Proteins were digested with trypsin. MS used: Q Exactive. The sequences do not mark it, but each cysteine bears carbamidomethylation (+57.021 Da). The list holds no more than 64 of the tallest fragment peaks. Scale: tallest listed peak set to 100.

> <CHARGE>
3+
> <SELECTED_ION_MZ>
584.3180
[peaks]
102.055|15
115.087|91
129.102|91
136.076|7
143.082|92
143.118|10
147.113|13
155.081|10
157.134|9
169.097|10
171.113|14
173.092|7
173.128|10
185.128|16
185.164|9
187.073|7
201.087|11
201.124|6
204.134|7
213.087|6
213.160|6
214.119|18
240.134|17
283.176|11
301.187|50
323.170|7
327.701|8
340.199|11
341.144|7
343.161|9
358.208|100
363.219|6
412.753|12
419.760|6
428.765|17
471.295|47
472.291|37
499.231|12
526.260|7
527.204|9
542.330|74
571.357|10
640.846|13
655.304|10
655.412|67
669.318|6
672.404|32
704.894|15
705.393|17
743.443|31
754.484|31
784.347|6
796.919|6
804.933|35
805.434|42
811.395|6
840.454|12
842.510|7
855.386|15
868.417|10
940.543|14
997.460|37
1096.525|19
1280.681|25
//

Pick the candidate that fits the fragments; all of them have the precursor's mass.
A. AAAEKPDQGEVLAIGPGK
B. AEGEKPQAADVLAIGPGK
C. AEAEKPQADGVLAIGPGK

Answer: A
Tally of matched b and y ions: 22 for A, 15 for B and 13 for C.

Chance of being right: 0.99
Matched peaks:
  102.06 Imm-E
  115.09 a2
  129.10 y1-18
  143.08 b2
  143.12 internal IG-28
  147.11 y1
  155.08 internal GP
  157.13 internal LA-28
  171.11 internal IG
  173.09 internal AE-28
  185.13 internal LA
  185.16 internal VL-28
  187.07 internal GE
  201.09 internal AE
  204.13 y2
  213.09 internal PD
  213.16 internal VL
  214.12 b3
  283.18 y3-18
  301.19 y3
  340.20 y4-18
  341.14 internal PDQ
  343.16 b4
  358.21 y4
  471.30 y5
  499.23 b10^2+
  542.33 y6
  640.85 y13^2+
  655.41 y7
  704.89 y14^2+
  705.39 y14^2+ M+1
  754.48 y8
  804.93 y16^2+
  805.43 y16^2+ M+1
  811.40 b8
  840.45 y17^2+
  868.42 b9
  940.54 y10
  997.46 b10
  1096.53 b11
  1280.68 y13